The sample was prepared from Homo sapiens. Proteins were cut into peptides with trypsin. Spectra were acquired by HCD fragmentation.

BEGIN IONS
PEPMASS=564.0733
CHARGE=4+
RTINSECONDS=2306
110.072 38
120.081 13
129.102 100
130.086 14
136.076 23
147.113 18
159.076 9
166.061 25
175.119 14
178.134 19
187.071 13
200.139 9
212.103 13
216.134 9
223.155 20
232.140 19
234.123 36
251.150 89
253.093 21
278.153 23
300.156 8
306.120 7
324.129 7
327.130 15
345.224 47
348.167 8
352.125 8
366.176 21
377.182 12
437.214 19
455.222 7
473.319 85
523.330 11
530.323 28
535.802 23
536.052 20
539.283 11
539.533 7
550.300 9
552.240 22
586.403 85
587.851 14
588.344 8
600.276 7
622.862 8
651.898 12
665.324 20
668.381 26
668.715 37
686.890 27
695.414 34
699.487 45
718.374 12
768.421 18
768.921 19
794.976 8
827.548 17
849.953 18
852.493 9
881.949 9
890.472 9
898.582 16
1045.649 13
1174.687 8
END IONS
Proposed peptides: {"LHDALDAKSKEFAQIIKIGR": 0.99}
PTMs: none
Molecular formula: C101H169N29O29
Theoretical neutral mass: 2252.2641 Da
Precursor error: -0.0 ppm
Protein: Fumarate hydratase, mitochondrial (FH, P07954)
Position in protein: 214-233
Neutral mass: 2252.264 Da
Labelled peaks:
- 110.072: imm H
- 120.081: imm F
- 159.076: internal DA-28
- 175.119: y1
- 187.071: internal DA
- 200.139: internal AK
- 216.134: internal KS
- 223.155: a2
- 232.140: y2
- 251.150: b2
- 253.093: internal HD
- 300.156: internal DAL
- 324.129: internal HDA
- 345.224: y3
- 348.167: b3-18
- 366.176: b3
- 437.214: b4
- 473.319: y4
- 523.330: y9^2
- 530.323: y14^3
- 535.802: y19^4
- 536.052: y19^4 isotope
- 550.300: b5
- 586.403: y5
- 587.851: y10^2
- 651.898: y11^2
- 665.324: b6
- 668.381: y18^3
- 668.715: y18^3 isotope
- 695.414: y12^2
- 699.487: y6
- 794.976: y14^2
- 827.548: y7
- 852.493: y15^2
- 898.582: y8
- 1045.649: y9
- 1174.687: y10